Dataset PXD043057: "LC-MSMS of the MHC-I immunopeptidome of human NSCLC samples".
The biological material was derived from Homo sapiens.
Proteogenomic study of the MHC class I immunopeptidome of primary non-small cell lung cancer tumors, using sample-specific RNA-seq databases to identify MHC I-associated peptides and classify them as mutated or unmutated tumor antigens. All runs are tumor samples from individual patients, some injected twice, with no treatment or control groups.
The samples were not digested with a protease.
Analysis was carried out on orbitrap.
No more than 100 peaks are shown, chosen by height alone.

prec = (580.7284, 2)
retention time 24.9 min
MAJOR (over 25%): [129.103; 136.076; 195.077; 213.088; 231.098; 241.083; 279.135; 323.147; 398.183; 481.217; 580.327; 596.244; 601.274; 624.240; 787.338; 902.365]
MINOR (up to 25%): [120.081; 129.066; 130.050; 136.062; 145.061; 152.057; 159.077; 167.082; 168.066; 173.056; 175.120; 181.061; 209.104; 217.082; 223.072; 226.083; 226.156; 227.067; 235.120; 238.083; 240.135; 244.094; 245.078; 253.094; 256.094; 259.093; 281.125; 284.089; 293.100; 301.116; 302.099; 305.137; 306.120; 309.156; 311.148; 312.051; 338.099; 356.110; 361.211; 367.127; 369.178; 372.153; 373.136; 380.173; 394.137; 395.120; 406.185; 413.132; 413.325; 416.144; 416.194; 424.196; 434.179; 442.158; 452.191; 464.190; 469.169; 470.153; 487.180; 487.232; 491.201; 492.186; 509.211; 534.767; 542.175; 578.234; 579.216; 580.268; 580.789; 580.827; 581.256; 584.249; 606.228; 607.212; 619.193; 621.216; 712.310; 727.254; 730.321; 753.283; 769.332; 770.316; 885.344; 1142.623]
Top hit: EEDGENAHPY
ID confidence: secure
Modifications: none
Bonds covered: 7 of 9
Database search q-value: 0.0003
Taxon: Homo sapiens
Stretches of unproven order: P9-Y10
Marked peaks:
136.076	Y immonium
231.098	a2
241.083	b2-H2O
259.093	b2
279.135	y2
284.089	internal-EDG-H2O
301.116	internal-GEN
302.099	internal-EDG
323.147	internal-NAH
356.110	b3-H2O
372.153	internal-GENA
398.183	y3-H2O
413.132	b4-H2O
416.144	internal-DGEN
416.194	y3
452.191	internal-ENAH
487.232	y4
542.175	b5-H2O
584.249	y5-NH3
601.274	y5
712.310	y6-H2O
727.254	b7-H2O
730.321	y6
769.332	y7-H2O
770.316	y7-NH3
787.338	y7
885.344	y8-NH3
902.365	y8